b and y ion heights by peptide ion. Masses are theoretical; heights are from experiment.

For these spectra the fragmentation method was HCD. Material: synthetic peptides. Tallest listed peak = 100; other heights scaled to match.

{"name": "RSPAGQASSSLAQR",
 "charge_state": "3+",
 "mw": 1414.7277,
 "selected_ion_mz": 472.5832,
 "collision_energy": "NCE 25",
 "x": [175.119, 206.619, 235.130, 244.140, 287.669, 299.159, 303.178, 331.185, 334.677, 374.215, 374.701, 378.193, 410.220, 412.230, 469.252, 487.299, 557.286, 574.331, 597.310, 661.363, 668.347, 748.395, 755.379, 819.432, 842.411, 929.444],
 "int": [6, 1, 9, 4, 5, 43, 10, 6, 48, 59, 6, 21, 4, 35, 32, 37, 1, 59, 100, 83, 48, 78, 9, 38, 3, 9],
 "assignment": ["y1", "b4(2+)", "b5(2+)", "b2", "y5(2+)", "b6(2+)", "y2", "y6(2+)", "b7(2+)", "y3", "y7(2+)", "b8(2+)", "y8(2+)", "b4", "b5", "y4", "b12(2+)", "y5", "b6", "y6", "b7", "y7", "b8", "y8", "b9", "b10"]}

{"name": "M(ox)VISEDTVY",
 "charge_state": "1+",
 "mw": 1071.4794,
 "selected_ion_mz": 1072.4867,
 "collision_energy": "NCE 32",
 "x": [247.111, 281.150, 360.195, 447.227, 576.270, 691.297, 792.344],
 "int": [85, 2, 100, 14, 6, 9, 7],
 "assignment": ["b2", "y2", "b3", "b4", "b5", "b6", "b7"]}

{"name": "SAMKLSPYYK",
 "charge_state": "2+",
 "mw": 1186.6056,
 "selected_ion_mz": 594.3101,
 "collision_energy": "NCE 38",
 "x": [147.113, 159.076, 290.117, 310.176, 358.194, 418.212, 449.755, 473.239, 515.276, 531.296, 570.292, 618.328, 657.324, 715.381, 770.408, 878.444, 898.503, 1029.544],
 "int": [68, 34, 6, 90, 4, 7, 7, 20, 5, 21, 100, 42, 57, 5, 53, 8, 34, 13],
 "assignment": ["y1", "b2", "b3", "y2", "b7(2+)", "b4", "y7(2+)", "y3", "y8(2+)", "b5", "y4", "b6", "y5", "b7", "y6", "b8", "y7", "y8"]}

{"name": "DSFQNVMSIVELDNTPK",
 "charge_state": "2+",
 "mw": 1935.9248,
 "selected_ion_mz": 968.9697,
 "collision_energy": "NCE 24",
 "x": [244.166, 345.213, 350.135, 459.256, 478.193, 574.283, 592.236, 687.367, 691.305, 794.406, 816.410, 822.345, 867.940, 909.377, 915.478, 1022.461, 1028.562, 1115.594, 1121.530, 1246.635, 1250.572, 1345.703, 1363.656, 1459.746, 1693.774],
 "int": [26, 10, 5, 9, 14, 22, 20, 17, 75, 10, 42, 21, 6, 9, 68, 9, 22, 60, 9, 100, 4, 18, 2, 16, 1],
 "assignment": ["y2", "y3", "b3", "y4", "b4", "y5", "b5", "y6", "b6", "y14(2+)", "y7", "b7", "y15(2+)", "b8", "y8", "b9", "y9", "y10", "b10", "y11", "b11", "y12", "b12", "y13", "b15"]}

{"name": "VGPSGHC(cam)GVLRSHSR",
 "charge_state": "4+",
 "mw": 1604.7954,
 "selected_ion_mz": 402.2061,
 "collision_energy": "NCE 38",
 "x": [157.097, 175.119, 262.151, 378.217, 399.210, 403.540, 422.548, 427.751, 451.558, 456.262, 483.909, 486.242, 536.277, 604.807, 633.318, 676.834, 755.427],
 "int": [26, 59, 11, 7, 10, 24, 8, 5, 11, 44, 3, 23, 94, 25, 47, 100, 5],
 "assignment": ["b2", "y1", "y2", "y6(2+)", "y3", "y10(3+)", "y11(3+)", "y7(2+)", "y12(3+)", "y8(2+)", "y13(3+)", "y4", "y9(2+)", "y10(2+)", "y11(2+)", "y12(2+)", "y6"]}

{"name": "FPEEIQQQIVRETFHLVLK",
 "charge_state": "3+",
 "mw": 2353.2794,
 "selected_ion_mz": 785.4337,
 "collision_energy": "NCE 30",
 "x": [147.113, 245.128, 260.197, 359.265, 374.171, 503.214, 799.912, 805.972, 870.002, 941.976, 991.065, 1055.586, 1104.594],
 "int": [45, 73, 82, 14, 32, 36, 14, 36, 73, 14, 82, 100, 73],
 "assignment": ["y1", "b2", "y2", "y3", "b3", "b4", "b13(2+)", "y13(2+)", "y14(2+)", "b15(2+)", "y16(2+)", "y17(2+)", "b18(2+)"]}

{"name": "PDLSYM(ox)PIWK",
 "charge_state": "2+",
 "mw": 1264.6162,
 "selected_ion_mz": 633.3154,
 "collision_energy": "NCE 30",
 "x": [147.113, 213.087, 326.171, 333.192, 413.203, 446.276, 543.329, 576.266, 690.364, 853.428, 933.439, 940.460, 1053.544, 1168.571],
 "int": [18, 100, 26, 28, 8, 1, 45, 2, 15, 26, 8, 41, 31, 31],
 "assignment": ["y1", "b2", "b3", "y2", "b4", "y3", "y4", "b5", "y5", "y6", "b8", "y7", "y8", "y9"]}

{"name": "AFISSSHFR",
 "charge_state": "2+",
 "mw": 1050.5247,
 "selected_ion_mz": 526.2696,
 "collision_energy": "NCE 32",
 "x": [175.119, 219.113, 317.159, 322.187, 332.197, 360.675, 417.217, 459.246, 490.751, 546.278, 633.310, 720.342, 833.426],
 "int": [11, 38, 2, 4, 3, 10, 20, 5, 4, 10, 25, 100, 50],
 "assignment": ["y1", "b2", "y5(2+)", "y2", "b3", "y6(2+)", "y7(2+)", "y3", "y8(2+)", "y4", "y5", "y6", "y7"]}

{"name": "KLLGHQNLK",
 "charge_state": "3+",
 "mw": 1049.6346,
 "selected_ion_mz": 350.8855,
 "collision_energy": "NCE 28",
 "x": [147.113, 242.186, 251.653, 260.197, 275.179, 320.182, 339.208, 348.693, 374.240, 396.230, 405.235, 412.292, 452.772, 461.777, 502.298, 549.351, 639.357, 696.379, 809.463],
 "int": [47, 5, 2, 12, 10, 52, 8, 66, 17, 18, 77, 5, 5, 55, 36, 8, 14, 100, 19],
 "assignment": ["y1", "b2", "y4(2+)", "y2", "b5(2+)", "y5(2+)", "b6(2+)", "y6(2+)", "y3", "b7(2+)", "y7(2+)", "b4", "b8(2+)", "y8(2+)", "y4", "b5", "y5", "y6", "y7"]}

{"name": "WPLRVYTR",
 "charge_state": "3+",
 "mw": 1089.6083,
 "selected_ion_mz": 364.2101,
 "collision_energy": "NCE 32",
 "x": [175.119, 276.167, 347.703, 404.245, 439.230, 452.772, 538.298, 652.393],
 "int": [14, 3, 5, 10, 8, 100, 11, 1],
 "assignment": ["y1", "y2", "y5(2+)", "y6(2+)", "y3", "y7(2+)", "y4", "b5"]}

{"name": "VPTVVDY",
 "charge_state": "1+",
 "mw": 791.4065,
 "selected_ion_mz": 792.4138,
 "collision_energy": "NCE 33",
 "x": [182.081, 197.128, 297.108, 298.176, 396.177, 397.245, 495.245, 496.313, 611.340, 693.345],
 "int": [4, 23, 12, 100, 4, 87, 2, 17, 19, 17],
 "assignment": ["y1", "b2", "y2", "b3", "y3", "b4", "y4", "b5", "b6", "y6"]}

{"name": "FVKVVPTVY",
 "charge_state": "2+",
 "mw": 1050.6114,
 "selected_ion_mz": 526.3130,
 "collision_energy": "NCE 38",
 "x": [182.081, 247.144, 281.150, 335.718, 375.239, 382.197, 474.307, 479.250, 573.376, 578.318, 771.476, 805.482, 870.545],
 "int": [100, 12, 23, 2, 15, 2, 60, 15, 56, 1, 20, 3, 3],
 "assignment": ["y1", "b2", "y2", "b6(2+)", "b3", "y3", "b4", "y4", "b5", "y5", "b7", "y7", "b8"]}

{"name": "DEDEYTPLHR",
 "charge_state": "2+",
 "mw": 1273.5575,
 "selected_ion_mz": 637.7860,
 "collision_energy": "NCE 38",
 "x": [175.119, 245.077, 312.178, 360.104, 425.262, 489.146, 522.315, 623.362, 786.426, 915.468, 1030.495],
 "int": [40, 82, 17, 43, 6, 10, 100, 48, 48, 20, 24],
 "assignment": ["y1", "b2", "y2", "b3", "y3", "b4", "y4", "y5", "y6", "y7", "y8"]}